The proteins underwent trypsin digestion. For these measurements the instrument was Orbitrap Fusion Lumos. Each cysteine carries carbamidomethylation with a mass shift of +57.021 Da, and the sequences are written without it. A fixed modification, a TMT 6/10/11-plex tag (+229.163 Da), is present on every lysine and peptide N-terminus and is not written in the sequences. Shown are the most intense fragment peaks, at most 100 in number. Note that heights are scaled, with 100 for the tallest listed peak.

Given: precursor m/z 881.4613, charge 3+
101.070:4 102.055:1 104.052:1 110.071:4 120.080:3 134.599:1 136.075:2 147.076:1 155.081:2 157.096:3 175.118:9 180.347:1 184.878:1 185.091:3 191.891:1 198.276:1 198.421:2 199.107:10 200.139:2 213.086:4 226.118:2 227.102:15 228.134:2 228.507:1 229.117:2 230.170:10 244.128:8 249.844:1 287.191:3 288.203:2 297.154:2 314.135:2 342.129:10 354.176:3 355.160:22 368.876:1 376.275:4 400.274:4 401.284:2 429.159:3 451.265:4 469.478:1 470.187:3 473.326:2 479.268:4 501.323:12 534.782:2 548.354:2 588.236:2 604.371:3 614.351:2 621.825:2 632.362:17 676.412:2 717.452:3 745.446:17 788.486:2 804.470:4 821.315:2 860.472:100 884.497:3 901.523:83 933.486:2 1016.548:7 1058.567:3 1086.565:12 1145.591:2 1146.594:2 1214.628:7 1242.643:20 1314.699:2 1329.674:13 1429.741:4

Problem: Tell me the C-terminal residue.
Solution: Arginine, written R.

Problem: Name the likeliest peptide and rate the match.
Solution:
- GLTMLDPEQVSPEDPGAQFLIR | 0.99

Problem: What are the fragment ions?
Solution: 175.118 is y1 +R, 288.203 is y2 +I, 401.284 is y3 +L, 548.354 is y4 +F, 676.412 is y5 +Q, 804.470 is y7 +GA, 901.523 is y8 +P, 451.265 is y8++, 1016.548 is y9 +D, 1145.591 is y10 +E, 1242.643 is y11 +P, 621.825 is y11++, 1329.674 is y12 +S, 287.191 is b1 +G, 400.274 is b2 +L, 501.323 is b3 +T, 632.362 is b4 +M, 745.446 is b5 +L, 860.472 is b6 +D, 1086.565 is b8 +PE, 1214.628 is b9 +Q, 884.497 is y8-NH3, 614.351 is b4-H2O, 473.326 is a3, 604.371 is a4, 717.452 is a5, 1058.567 is a8, 155.081 is internal PG, 157.096 is internal SP-CO, 185.091 is internal SP, 199.107 is internal PE-CO, 200.139 is internal QV-CO, 213.086 is internal DP, 226.118 is internal PGA, 227.102 is internal PE, 228.134 is internal QV, 229.117 is internal LD, 314.135 is internal SPE, 342.129 is internal DPE, 354.176 is internal PGAQ, 355.160 is internal PEQ, 429.159 is internal SPED, 470.187 is internal DPEQ, 101.070 is imm(Q), 102.055 is imm(E), 104.052 is imm(M), 120.080 is imm(F), 230.170 is intact tag, 1146.594 is y10 M+1

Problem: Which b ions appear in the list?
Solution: b1, b2, b3, b4, b5, b6, b8 and b9.

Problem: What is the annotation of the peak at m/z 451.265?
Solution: At m/z 451.265 the ion is y8++, which denotes the last 8 residues (PGAQFLIR), charge 2+.

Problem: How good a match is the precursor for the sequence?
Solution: -0.1 ppm, based on a calculated m/z of 881.4614.